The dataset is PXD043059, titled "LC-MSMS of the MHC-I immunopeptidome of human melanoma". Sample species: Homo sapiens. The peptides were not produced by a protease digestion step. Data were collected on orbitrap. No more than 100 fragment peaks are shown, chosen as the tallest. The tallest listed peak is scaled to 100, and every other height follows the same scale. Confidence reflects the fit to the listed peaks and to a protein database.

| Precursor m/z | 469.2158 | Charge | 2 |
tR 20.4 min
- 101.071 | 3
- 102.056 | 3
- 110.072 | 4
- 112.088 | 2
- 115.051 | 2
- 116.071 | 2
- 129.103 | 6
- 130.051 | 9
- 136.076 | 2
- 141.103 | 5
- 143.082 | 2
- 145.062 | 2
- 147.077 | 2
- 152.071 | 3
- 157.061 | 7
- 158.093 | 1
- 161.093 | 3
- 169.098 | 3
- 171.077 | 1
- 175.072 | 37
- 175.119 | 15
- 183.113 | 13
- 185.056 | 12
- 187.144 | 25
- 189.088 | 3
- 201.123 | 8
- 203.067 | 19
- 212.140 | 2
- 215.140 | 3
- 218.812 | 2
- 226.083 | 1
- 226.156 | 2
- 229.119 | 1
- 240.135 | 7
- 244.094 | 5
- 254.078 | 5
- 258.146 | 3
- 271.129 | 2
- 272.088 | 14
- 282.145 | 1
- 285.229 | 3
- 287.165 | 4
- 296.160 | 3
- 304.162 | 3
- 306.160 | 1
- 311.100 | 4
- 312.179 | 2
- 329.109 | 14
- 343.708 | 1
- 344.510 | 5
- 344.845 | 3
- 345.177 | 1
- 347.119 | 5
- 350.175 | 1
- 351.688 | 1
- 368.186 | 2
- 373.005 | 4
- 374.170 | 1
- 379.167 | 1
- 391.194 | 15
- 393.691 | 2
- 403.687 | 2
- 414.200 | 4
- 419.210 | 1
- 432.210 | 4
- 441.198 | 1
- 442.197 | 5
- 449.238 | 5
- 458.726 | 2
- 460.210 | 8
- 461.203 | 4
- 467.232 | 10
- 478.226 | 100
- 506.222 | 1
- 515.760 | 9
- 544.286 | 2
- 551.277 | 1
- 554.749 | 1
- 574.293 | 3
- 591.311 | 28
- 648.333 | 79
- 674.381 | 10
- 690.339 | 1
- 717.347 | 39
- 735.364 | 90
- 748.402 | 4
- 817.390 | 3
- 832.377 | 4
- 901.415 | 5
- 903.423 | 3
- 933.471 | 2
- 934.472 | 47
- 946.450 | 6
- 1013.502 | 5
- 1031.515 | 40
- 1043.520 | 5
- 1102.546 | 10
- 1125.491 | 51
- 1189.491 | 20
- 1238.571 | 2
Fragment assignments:
y1+ +R 175.119
y2+ +E 304.162
y3+ +S 391.194
y4+ +S 478.226
y5+ +L 591.311
y5++ 296.160
y6+ +G 648.333
y7+ +S 735.364
y7++ 368.186
b2+ +DS 203.067
b4+ +SG 347.119
b5+ +L 460.210
y1-NH3+ 158.093
y3-NH3+ 374.170
y4-NH3+ 461.203
y7-H2O+ 717.347
b2-H2O+ 185.056
b3-H2O+ 272.088
b4-H2O+ 329.109
b5-H2O+ 442.197
a2+ 175.072
a5+ 432.210
int. SG 145.062
int. LS-H2O 183.113
int. LS 201.123
int. SGL-H2O 240.135
int. SGL 258.146
int. SSGL 345.177
immonium E 102.056
immonium R-NH3 112.088
Sequence: DSSGLSSER (99%)
Modified residues: none
Formula: C35H60N12O18
Cleavages seen: 7 of 8
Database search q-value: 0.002
From protein: Max dimerization protein 3 (MXD3, Q9BW11)
Residues: 155-163
Neutral mass: 936.417 Da